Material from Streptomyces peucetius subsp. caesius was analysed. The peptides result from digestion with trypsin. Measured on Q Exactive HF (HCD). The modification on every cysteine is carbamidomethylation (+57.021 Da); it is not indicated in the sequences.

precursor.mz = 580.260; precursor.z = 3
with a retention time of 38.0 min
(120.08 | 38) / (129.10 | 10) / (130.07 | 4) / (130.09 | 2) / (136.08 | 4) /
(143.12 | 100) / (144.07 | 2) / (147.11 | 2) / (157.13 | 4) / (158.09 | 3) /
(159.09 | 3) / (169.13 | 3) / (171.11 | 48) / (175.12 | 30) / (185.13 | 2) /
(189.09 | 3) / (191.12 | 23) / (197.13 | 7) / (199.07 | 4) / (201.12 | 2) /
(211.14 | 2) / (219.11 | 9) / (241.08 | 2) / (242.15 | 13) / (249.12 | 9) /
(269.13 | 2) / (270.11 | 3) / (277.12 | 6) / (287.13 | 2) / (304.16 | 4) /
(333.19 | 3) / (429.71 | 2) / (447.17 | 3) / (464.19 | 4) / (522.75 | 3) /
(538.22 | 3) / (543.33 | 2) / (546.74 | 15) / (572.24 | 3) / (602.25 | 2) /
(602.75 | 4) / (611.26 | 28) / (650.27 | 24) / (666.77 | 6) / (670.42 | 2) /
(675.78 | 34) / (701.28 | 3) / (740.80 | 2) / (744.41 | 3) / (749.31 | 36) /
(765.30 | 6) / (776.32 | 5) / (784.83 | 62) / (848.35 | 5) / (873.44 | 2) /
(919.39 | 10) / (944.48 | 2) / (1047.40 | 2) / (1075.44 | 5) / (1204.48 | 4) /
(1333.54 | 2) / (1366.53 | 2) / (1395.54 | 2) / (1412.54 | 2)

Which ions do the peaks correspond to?
a2 (143.12), y12++ (784.83), b2 (171.11), immonium F (120.08), y11++ (749.31), y10++ (675.78), y1 (175.12), y9++ (611.26), y4 (650.27), internal-AF-CO (191.12), y8++ (546.74), b3 (242.15), internal-AF (219.11), internal-FE-CO (249.12), y5 (765.30), y10-H2O++ (666.77), internal-FE (277.12), y12-NH3++ (776.32), y8-NH3 (1075.44), y9-NH3 (1204.48), y3 (464.19), internal-LA-CO (157.13), y2 (304.16), y9-NH3++ (602.75), y3-NH3 (447.17), y1-NH3 (158.09), immonium W (159.09), y8-NH3++ (538.22), y9-H2O++ (602.25), internal-LA (185.13), y11-NH3++ (740.80), y2-NH3 (287.13)

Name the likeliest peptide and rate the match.
  GLAFEEGNRDWCER [99%]

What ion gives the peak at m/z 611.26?
What appears at m/z 611.26 is y9++, namely the last 9 residues (EGNRDWCER), charge 2+.

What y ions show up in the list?
y1, y2, y3, y4, y5, y8, y9, y10, y11 and y12.

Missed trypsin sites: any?
Cleavage was missed after R9, for a total of 1.